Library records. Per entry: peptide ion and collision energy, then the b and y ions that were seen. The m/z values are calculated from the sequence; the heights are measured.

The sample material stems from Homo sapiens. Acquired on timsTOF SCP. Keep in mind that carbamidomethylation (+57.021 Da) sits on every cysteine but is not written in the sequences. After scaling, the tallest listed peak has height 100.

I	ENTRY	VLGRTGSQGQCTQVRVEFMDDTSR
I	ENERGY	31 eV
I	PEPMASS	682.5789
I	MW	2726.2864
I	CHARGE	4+
M/Z I(rel) annotation
297.130 42 y_5++
363.199 65 y_3
428.735 65 b_9++
478.226 30 y_4
492.765 98 b_10++
572.780 45 b_11++
584.352 58 b_6
593.253 87 y_5
671.383 60 b_7
677.825 100 y_11++
687.333 77 b_13++
724.293 81 y_6
799.442 40 b_8
856.464 25 b_9
871.361 27 y_7
872.393 59 y_14++
928.973 57 b_17++

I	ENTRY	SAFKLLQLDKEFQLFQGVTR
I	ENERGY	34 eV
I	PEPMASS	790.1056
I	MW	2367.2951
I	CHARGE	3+
M/Z I(rel) annotation
276.167 14 y_2
375.235 20 y_3
432.257 25 y_4
434.240 33 b_4
547.324 100 b_5
548.301 42 y_9++
560.315 22 y_5
637.361 25 b_11++
660.408 10 b_6
707.383 27 y_6
710.895 36 b_12++
734.383 30 y_12++
774.925 15 b_13++
788.466 17 b_7
790.925 32 y_13++
820.468 39 y_7
831.467 11 b_14++
854.954 30 y_14++
911.497 17 y_15++
948.526 22 y_8
968.039 29 y_16++
969.030 21 b_16++
1016.578 9 b_9
1032.086 22 y_17++
1097.599 22 b_19++
1144.672 20 b_10

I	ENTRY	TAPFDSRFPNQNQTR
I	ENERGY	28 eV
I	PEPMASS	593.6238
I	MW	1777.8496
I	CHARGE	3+
M/Z I(rel) annotation
429.215 27 y_7++
518.268 19 y_4
624.316 24 y_10++
631.302 27 b_11++
646.327 17 y_5
681.829 42 y_11++
688.323 23 b_12++
755.363 36 y_12++
803.890 100 y_13++
857.422 14 y_7
1004.491 7 y_8
1247.624 3 y_10

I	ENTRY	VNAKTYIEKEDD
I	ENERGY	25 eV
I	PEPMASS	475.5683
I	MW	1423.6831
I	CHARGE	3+
M/Z I(rel) annotation
374.672 83 y_6++
395.727 100 b_7++
413.251 49 b_4
456.203 67 y_7++
506.209 18 y_4
514.298 50 b_5
570.775 28 y_9++
606.293 40 y_10++
635.252 57 y_5
663.315 60 y_11++
677.362 17 b_6
748.336 40 y_6
911.399 26 y_7
1140.542 40 y_9

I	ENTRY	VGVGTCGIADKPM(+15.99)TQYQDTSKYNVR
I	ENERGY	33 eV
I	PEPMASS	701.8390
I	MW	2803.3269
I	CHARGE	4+
M/Z I(rel) annotation
274.187 47 y_2
313.187 25 b_4
434.238 54 y_7++
551.294 83 y_4
555.781 41 y_9++
637.312 42 y_10++
701.341 50 y_11++
702.336 100 b_14++
744.371 70 b_8
766.421 17 y_6
825.383 29 y_13++
867.468 51 y_7
930.435 33 b_10
982.495 21 y_8
1110.554 9 y_9
1266.081 7 b_23++

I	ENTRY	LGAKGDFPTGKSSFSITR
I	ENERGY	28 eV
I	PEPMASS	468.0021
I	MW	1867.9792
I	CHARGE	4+
M/Z I(rel) annotation
276.167 29 y_2
389.251 57 y_3
476.283 21 y_4
542.293 44 b_6
590.820 96 y_11++
623.351 62 y_5
689.362 45 b_7
697.359 76 b_14++
710.383 46 y_6
797.415 100 y_7
797.417 48 b_16++
814.426 31 y_15++
1083.579 10 y_10

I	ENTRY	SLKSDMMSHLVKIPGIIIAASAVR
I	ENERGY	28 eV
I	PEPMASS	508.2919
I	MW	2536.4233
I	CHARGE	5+
M/Z I(rel) annotation
345.224 66 y_3
416.250 40 b_4
432.257 100 y_4
503.294 100 y_5
574.331 69 y_6
687.415 81 y_7

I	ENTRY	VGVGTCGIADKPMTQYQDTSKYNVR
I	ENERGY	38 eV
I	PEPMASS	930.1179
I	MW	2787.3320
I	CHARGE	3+
M/Z I(rel) annotation
256.166 79 b_3
388.230 79 y_3
414.235 46 b_5
491.751 51 y_8++
551.294 81 y_4
574.265 28 b_6
679.389 41 y_5
744.371 51 b_8
758.368 53 b_15++
766.421 91 y_6
815.408 13 b_9
865.912 51 y_14++
867.468 100 y_7
929.959 56 y_15++
930.435 59 b_10
1108.044 62 y_19++
1110.554 59 y_9

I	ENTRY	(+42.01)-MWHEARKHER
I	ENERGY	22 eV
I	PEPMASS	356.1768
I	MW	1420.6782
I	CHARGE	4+
M/Z I(rel) annotation
304.162 31 y_2
398.730 65 y_6++
441.220 36 y_3
463.252 100 y_7++
531.781 64 y_8++
569.315 29 y_4
624.821 70 y_9++

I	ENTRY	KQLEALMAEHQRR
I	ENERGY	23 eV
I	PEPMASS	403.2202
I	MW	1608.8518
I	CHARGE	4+
M/Z I(rel) annotation
363.194 46 y_5++
370.245 21 b_3
398.712 100 y_6++
464.233 22 y_7++
499.287 12 b_4
520.775 51 y_8++
556.293 54 y_9++
570.325 25 b_5
677.356 12 y_11++

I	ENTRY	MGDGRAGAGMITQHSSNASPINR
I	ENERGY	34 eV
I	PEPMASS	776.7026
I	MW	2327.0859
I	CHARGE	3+
M/Z I(rel) annotation
289.162 24 y_2
452.692 66 b_10++
499.299 51 y_4
517.219 52 b_5
541.771 100 y_10++
586.331 21 y_5
645.277 36 b_7
656.324 79 y_12++
657.368 47 y_6
692.316 76 b_14++
716.314 29 b_8
735.832 64 b_15++
771.411 26 y_7
773.336 42 b_9
778.386 52 y_14++
836.370 80 b_17++
858.443 57 y_8
904.376 24 b_10
906.445 91 y_18++
915.404 50 b_19++
945.475 21 y_9
1017.460 99 b_11
1082.534 46 y_10